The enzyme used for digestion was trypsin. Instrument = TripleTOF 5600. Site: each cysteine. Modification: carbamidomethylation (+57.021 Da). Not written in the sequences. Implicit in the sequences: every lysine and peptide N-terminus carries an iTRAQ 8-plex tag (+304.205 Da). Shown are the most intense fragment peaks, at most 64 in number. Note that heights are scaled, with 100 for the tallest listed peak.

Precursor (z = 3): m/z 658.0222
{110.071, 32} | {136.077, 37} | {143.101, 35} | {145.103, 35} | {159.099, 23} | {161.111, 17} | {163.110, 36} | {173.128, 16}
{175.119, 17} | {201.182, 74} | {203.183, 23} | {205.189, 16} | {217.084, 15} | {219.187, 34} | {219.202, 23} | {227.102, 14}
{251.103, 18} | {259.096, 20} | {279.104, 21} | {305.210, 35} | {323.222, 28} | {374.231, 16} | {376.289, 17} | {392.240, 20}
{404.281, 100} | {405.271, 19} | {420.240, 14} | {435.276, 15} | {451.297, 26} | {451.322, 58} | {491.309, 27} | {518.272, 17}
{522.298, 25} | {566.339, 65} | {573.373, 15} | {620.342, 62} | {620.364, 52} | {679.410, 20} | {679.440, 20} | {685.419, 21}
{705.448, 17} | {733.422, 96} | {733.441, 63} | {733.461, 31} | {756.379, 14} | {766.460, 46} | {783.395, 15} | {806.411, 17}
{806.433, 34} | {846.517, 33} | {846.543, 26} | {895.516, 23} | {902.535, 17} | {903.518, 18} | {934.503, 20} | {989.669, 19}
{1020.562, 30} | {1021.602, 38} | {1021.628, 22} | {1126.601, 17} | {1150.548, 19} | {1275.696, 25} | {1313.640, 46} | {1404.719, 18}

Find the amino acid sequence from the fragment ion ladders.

With m/z 658.0222 and charge 3+, the precursor has a neutral mass of 1971.045 Da.

The y ladder begins at 19.018 (water plus a proton) and is read from the C-terminus:
y1 451.322: +432.304 = K(+304.21)
y2 566.339: +115.017 = D
y3 679.440: +113.101 = L/I
y4 766.460: +87.020 = S
y5 895.516: +129.056 = E
y ion 1126.601: +231.085 = a gap consistent with A + C(+57.02)
MH+ - last y ion: 845.45 = an unresolved gap

b series, N-terminal residue first, counted from a proton (1.007):
b1 392.240: +391.233 = S with the terminal +304.21
b2 491.309: +99.069 = V
b3 620.364: +129.055 = E
b4 733.441: +113.077 = L/I
b5 846.517: +113.076 = L/I

These singly charged ions give only part of the sequence: SVELL<gap 231.085>ESLDK. L is written for L/I.

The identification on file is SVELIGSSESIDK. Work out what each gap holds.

Gap 231.085 -> GSS (231.086)
Its calculated mass is 1971.099 Da, and the precursor gives 1971.045.

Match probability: 99%
Marked peaks: b1 (392.240); y1 (451.322); b2 (491.309); y2 (566.339); y9^2 (620.342); b3 (620.364); y3 (679.440); a4 (705.448); b4 (733.441); y4 (766.460); b5 (846.517); y5 (895.516); y8 (1126.601); b10-H2O (1275.696)